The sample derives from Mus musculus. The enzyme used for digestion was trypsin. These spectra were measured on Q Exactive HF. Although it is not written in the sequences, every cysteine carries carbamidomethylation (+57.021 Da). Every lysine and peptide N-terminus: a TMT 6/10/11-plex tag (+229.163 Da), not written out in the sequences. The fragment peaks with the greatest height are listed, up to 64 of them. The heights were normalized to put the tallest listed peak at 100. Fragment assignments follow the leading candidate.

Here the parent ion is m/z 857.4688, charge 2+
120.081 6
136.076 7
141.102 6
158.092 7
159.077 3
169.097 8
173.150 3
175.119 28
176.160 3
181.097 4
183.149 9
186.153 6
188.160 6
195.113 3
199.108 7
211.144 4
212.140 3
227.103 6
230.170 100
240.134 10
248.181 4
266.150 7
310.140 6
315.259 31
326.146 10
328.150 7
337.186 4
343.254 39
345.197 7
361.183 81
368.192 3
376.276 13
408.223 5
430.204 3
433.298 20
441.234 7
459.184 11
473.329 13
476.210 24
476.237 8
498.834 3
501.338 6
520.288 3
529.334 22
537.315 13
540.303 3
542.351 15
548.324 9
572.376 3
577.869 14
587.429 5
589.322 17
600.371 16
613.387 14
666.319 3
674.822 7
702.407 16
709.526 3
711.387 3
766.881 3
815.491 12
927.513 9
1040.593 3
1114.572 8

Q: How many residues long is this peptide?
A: The peptide has 13 residues.

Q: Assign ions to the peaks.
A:
175.12 y1 +R
361.18 y3 +GE
476.21 y4 +N(deam)
1114.57 y10
343.25 b1 +L
529.33 b2 +W
600.37 b3 +A
927.51 b6 +PTE
1040.59 b7 +L
158.09 y1-NH3
459.18 y4-NH3
315.26 a1
501.34 a2
572.38 a3
310.14 internal PTE-H2O
328.15 internal PTE
441.23 internal PTEL
540.30 internal PTELV
230.17 whole tag

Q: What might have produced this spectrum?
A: LWAPTELVVN(deam)GER
Match confidence: confident, 99%

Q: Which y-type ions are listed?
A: y1, y3, y4 and y10.